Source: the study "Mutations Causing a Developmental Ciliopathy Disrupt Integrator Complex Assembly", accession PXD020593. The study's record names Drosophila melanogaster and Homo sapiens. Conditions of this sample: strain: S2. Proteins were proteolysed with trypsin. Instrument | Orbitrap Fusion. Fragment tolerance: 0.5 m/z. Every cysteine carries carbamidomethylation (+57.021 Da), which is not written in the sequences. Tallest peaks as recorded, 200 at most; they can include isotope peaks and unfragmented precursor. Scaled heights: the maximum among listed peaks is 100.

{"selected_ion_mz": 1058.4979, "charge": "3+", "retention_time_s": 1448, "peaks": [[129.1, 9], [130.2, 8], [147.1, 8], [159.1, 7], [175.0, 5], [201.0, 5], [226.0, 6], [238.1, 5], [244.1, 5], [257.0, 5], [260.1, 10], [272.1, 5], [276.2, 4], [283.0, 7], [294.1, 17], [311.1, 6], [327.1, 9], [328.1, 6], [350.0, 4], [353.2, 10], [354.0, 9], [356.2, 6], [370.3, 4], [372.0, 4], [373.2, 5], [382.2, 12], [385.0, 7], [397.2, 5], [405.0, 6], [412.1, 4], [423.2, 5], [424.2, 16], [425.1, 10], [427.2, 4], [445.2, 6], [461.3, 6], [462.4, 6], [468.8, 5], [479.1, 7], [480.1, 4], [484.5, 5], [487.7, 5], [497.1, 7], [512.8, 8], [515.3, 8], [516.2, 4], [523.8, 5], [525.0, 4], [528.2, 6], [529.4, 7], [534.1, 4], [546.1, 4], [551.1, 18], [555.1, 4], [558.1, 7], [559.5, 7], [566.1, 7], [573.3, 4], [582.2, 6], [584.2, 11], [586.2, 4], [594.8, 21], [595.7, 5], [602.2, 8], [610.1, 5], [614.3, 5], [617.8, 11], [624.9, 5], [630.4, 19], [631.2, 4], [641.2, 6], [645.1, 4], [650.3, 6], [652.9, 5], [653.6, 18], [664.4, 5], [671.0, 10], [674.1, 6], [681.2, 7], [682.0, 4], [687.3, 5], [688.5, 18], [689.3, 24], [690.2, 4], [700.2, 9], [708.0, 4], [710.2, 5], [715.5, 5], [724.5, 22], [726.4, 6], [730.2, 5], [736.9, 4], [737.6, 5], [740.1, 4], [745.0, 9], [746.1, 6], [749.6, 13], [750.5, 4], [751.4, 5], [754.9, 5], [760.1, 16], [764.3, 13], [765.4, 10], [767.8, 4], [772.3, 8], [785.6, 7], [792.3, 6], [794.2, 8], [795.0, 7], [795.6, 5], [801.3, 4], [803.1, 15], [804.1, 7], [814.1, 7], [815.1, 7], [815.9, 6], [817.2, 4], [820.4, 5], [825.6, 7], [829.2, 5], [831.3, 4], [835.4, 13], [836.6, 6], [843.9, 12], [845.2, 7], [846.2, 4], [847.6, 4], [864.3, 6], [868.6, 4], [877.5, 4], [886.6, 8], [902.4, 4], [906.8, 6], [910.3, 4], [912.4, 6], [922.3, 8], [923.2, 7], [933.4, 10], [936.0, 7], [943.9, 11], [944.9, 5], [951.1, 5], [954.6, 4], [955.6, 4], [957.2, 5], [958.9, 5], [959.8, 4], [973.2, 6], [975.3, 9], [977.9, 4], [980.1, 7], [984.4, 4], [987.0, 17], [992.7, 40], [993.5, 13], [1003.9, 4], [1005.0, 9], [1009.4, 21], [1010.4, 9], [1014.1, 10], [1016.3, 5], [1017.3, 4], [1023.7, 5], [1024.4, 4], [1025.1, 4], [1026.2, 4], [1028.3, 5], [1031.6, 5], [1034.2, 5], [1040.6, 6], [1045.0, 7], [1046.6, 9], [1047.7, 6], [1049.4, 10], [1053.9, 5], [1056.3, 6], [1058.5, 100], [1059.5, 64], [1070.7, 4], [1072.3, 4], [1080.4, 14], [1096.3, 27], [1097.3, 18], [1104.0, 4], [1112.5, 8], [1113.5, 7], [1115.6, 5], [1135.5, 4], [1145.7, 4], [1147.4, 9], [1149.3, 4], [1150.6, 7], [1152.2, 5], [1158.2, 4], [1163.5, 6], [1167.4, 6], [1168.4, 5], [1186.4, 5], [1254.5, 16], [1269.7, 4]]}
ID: STPSAASGSSTSAAAAAAASVASGSASSSANVQEFK
Probability: 0.90
Alternative assignments: -
PTMs: none; Molecular formula: C128H209N39O55; Theoretical neutral mass: 3172.4756 Da; Explained intensity: 15%; Bond coverage: 17 of 35; From protein: General transcription factor IIF subunit 1 (TfIIFalpha, Q05913); Position in protein: 7-42; Species: Drosophila melanogaster; Neutral mass: 3172.472 Da
What each peak is: 147.1 -> y1, 294.1 -> y2, 423.2 -> y3, 551.1 -> y4, 650.3 -> y5, 764.3 -> y6, 835.4 -> y7, 1009.4 -> y9, 1167.4 -> y11, 1254.5 -> y12, 373.2 -> b4, 515.3 -> b6, 602.2 -> b7, 1163.5 -> b14, 724.5 -> b18++, 760.1 -> b19++, 803.1 -> b20++, 1003.9 -> b25++, 641.2 -> b8-H2O, 843.9 -> b21-H2O++, 584.2 -> b7-H2O or y11++, 1010.4 -> y9 M+1, 1168.4 -> y11 M+1